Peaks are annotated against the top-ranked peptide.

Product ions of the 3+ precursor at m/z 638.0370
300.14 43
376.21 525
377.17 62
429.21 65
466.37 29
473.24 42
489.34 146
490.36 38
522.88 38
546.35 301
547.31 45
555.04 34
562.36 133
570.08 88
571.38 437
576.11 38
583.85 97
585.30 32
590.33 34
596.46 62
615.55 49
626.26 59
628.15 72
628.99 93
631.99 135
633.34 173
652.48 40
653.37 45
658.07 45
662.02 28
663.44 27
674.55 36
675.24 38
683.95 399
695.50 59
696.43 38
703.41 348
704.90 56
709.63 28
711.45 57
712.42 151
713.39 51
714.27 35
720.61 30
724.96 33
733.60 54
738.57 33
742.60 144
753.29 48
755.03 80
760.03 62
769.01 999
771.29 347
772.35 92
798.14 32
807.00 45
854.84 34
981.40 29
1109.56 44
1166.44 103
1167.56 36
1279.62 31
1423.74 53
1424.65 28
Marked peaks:
376.21 → y1 +K(tmt)
489.34 → y2 +L
546.35 → y3 +G
633.34 → y4 +S
466.37 → y7^2 +QGL
522.88 → y8^2 +L
571.38 → y9^2 +P
742.60 → y13^2
807.00 → y14^2 +E
300.14 → b3 +SVL
429.21 → b4 +E
771.29 → b8
981.40 → b10 +PL
1109.56 → b11 +Q
1166.44 → b12 +G
583.85 → b12^2
1279.62 → b13 +L
683.95 → b14^2 +S
1423.74 → b15 +G
712.42 → b15^2
769.01 → b16^2 +L
562.36 → y9-18^2
704.90 → y12-18^2
753.29 → b8-18
703.41 → b15-18^2
631.99 → parent-18^3
490.36 → y2 M+1
547.31 → y3 M+1
772.35 → b8 M+1
1167.56 → b12 M+1
1424.65 → b15 M+1
Proposed peptides:
  SVLEGGDIPLQGLSGLK(tmt) (99%)
Modified residues: a TMT 6/10/11-plex tag on K17
Molecular formula: C82[13C]4H147N20[15N]O27
Intensity explained: 77%
Species: Homo sapiens

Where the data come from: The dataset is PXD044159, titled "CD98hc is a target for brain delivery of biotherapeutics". The sample analysed here came from Homo sapiens. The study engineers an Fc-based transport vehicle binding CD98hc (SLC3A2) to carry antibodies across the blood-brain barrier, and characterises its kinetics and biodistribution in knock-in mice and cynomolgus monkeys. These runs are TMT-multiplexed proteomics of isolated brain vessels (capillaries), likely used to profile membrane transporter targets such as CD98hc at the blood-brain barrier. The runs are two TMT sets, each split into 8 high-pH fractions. Proteolysis was carried out with trypsin. Setup: Orbitrap Fusion, CID. Fragment masses are of low resolution, good to about 0.5 m/z.